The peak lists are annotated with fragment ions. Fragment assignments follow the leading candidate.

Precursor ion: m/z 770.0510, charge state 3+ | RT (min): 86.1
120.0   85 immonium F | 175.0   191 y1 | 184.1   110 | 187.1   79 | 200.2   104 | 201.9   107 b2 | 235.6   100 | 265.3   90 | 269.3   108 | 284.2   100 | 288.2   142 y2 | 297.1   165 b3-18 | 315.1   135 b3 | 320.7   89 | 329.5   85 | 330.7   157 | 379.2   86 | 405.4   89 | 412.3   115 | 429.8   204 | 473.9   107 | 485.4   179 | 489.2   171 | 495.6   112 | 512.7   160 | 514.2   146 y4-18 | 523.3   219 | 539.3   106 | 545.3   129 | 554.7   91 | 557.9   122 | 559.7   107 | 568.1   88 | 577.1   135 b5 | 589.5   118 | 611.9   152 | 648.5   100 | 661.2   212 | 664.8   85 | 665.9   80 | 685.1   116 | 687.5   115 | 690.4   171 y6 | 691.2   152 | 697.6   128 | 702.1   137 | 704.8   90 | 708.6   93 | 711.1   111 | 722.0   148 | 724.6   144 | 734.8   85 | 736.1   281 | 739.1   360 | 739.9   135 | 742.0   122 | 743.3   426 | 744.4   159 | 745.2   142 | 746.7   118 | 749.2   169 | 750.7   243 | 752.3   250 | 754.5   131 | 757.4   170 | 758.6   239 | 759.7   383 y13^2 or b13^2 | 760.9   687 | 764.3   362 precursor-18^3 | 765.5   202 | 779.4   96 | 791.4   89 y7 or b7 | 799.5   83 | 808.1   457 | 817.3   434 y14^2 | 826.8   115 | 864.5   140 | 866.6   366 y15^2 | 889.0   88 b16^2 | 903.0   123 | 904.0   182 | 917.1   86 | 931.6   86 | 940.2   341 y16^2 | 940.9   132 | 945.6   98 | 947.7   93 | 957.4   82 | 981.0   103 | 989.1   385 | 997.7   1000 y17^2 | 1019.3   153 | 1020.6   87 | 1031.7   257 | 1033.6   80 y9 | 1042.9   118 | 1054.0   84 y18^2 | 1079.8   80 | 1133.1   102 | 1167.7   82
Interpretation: [Carbamyl]-GTLDFVDNRVDNQTGTMLLR
P(correct): 0.85
Mods: carbamylation on the N-terminus
Molecular formula: C96H158N30O34S
Intensity explained: 27%
Backbone bonds with an ion: 10 of 19
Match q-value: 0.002
Neutral mass: 2307.131 Da
Residues whose order the peaks leave open: G1-T2, D7-D11, N12-T14, G15-T16, M17-L18

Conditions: The sample was prepared from Methylorubrum extorquens PA1. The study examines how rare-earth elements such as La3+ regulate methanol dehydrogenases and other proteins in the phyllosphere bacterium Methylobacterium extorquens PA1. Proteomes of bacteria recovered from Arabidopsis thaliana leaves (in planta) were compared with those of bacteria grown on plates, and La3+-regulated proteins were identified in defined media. The sample: strain: PA1; material: bacterial cells; setting: in planta (Arabidopsis thaliana phyllosphere). For digestion, trypsin was used. Fragment spectra were generated by HCD and measured on Orbitrap Fusion. Low-resolution MS/MS; allow 0.5 m/z on fragment masses.